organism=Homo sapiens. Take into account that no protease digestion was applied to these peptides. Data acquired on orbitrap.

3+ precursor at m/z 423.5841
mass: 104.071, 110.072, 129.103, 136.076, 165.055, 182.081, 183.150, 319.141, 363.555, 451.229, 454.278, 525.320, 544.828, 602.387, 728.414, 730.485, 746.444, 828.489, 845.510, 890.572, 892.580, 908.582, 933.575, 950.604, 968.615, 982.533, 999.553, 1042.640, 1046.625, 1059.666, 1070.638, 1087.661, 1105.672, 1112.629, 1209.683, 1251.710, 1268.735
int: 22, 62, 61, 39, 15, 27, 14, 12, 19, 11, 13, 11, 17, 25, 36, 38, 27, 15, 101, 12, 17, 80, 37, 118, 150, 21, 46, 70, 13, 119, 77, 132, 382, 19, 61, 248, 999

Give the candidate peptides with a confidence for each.
RLPSALRRHY (almost certain)

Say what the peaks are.
110.072	H immonium
136.076	Y immonium
182.081	y1
319.141	y2
454.278	b4
525.320	b5
933.575	b8-NH3
950.604	b8
999.553	y8
1059.666	a9
1070.638	b9-NH3
1087.661	b9
1112.629	y9
1268.735	precursor

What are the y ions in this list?
y1, y2, y8 and y9.

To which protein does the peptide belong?
TOG array regulator of axonemal microtubules protein 1 (TOGARAM1, Q9Y4F4), residues 298 to 307.

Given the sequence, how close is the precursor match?
With a calculated m/z of 423.5827, the error comes to +3.4 ppm.